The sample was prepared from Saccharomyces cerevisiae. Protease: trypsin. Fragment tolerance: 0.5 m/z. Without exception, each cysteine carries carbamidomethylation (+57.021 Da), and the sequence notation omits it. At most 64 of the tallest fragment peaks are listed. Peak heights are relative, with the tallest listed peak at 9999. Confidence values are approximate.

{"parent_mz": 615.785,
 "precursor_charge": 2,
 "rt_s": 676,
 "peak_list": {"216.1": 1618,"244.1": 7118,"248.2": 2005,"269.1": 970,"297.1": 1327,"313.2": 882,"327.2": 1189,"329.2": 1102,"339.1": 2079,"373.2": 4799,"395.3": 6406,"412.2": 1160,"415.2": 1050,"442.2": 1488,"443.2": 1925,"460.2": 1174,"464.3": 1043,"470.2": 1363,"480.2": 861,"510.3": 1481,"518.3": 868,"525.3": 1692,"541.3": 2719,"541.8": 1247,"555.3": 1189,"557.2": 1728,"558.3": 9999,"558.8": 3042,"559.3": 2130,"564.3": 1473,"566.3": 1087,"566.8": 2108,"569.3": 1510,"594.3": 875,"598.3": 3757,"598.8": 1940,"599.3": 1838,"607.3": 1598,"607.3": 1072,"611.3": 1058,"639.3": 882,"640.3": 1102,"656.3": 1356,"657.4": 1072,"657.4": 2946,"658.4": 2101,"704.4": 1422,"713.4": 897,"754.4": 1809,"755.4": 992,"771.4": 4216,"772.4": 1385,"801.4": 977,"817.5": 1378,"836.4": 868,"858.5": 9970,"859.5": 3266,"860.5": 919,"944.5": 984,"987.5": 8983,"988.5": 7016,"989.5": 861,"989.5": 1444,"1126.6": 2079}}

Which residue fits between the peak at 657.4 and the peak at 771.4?
The distance between the peaks is 114.0, which fits the residue mass of asparagine (N), 114.0.

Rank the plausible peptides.
NEESNVYFTK (prob. 99%)

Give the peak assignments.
{"216.1": "a2", "244.1": "b2", "248.2": "y2", "373.2": "b3", "395.3": "y3", "442.2": "b4-H2O", "443.2": "b4-NH3", "460.2": "b4", "541.3": "y4-NH3", "557.2": "b5-NH3", "558.3": "y4", "558.8": "y9++", "656.3": "b6-NH3", "657.4": "y5", "754.4": "y6-NH3", "755.4": "y6-NH3 13C", "771.4": "y6", "772.4": "y6 13C", "836.4": "b7", "858.5": "y7", "859.5": "y7 13C", "987.5": "y8", "988.5": "y8 13C"}

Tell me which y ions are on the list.
y2, y3, y4, y5, y6, y7, y8 and y9.

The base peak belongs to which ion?
The signal at m/z 558.3 corresponds to y4, namely the last 4 residues (YFTK), charge 1+.